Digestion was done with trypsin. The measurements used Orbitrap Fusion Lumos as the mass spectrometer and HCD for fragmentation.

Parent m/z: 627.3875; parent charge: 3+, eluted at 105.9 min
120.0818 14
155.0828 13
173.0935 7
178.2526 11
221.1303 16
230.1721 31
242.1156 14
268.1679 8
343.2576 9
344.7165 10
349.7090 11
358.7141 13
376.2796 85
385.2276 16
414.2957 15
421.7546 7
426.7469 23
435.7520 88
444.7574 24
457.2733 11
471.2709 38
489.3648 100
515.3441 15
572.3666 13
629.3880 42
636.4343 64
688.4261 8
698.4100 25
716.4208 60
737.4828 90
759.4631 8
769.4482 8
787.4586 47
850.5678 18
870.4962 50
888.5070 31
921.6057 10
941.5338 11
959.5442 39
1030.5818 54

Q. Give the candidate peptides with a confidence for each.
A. (+229.16)-LATGGSATAAITFLK(+229.16) (secure)

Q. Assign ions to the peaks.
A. 120.0818 F immonium; 155.0828 internal AT-H2O; 173.0935 internal AT; 230.1721 cleaved tag; 343.2576 b1; 376.2796 y1; 414.2957 b2; 489.3648 y2; 515.3441 b3; 572.3666 b4; 629.3880 b5; 636.4343 y3; 688.4261 a6; 698.4100 b6-H2O; 716.4208 b6; 737.4828 y4; 759.4631 a7; 769.4482 y14++; 787.4586 b7; 850.5678 y5; 870.4962 b8-H2O; 888.5070 b8; 921.6057 y6; 941.5338 b9-H2O; 959.5442 b9; 1030.5818 b10

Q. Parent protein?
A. Uracil phosphoribosyltransferase (upp, B8FZ68), residues 134 to 148.